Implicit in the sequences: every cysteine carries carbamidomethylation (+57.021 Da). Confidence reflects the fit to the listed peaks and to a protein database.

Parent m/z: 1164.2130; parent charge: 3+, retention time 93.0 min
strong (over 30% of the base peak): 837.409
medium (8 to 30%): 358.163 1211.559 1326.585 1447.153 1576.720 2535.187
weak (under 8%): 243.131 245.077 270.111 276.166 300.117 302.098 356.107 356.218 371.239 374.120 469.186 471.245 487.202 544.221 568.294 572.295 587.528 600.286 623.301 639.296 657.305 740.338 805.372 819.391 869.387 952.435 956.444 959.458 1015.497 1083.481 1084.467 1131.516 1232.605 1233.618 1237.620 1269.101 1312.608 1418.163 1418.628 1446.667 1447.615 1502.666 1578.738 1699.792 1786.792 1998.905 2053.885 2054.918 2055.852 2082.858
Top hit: ILEDEGPDSPLLEDLYDHIDKMDPSTFETR
Posterior probability: 0.90
Chemical formula: C152H232N36O56S | Matched intensity: 69% | Cleavages seen: 13 of 29 | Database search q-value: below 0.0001 | Protein's organism: Sordaria macrospora | Order taken from the database: I1-E3, P7-D8, P10-D17, H18-I19, P24-E28, T29-R30
Ion assignments: 245.077 = internal ED, 276.166 = y2, 300.117 = internal PDS, 302.098 = internal DEG, 356.107 = internal EDE-H2O, 356.218 = b3, 358.163 = internal LED, 374.120 = internal EDE, 471.245 = b4, 487.202 = internal LEDE, 568.294 = internal PLLED, 572.295 = a5, 600.286 = b5, 639.296 = b6-H2O, 657.305 = b6, 819.391 = y7-H2O, 837.409 = y7, 869.387 = b8, 952.435 = y8, 1083.481 = y9, 1131.516 = b20-H2O++, 1211.559 = y10, 1326.585 = y11, 1576.720 = y13, 2535.187 = y21

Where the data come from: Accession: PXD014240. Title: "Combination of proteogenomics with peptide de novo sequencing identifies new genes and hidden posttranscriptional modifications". This sample is of Sordaria macrospora origin. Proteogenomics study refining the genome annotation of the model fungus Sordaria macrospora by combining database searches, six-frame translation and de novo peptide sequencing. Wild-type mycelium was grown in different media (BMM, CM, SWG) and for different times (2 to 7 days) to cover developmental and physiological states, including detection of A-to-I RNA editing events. Experimental condition: strain: R19027 (wild type); genotype: wild type; genome: PRJNA391581; material: mycelium; time: 7 days; medium: BMM liquid medium; method: trypsin digestion, pH 8. Proteolytic enzyme: trypsin.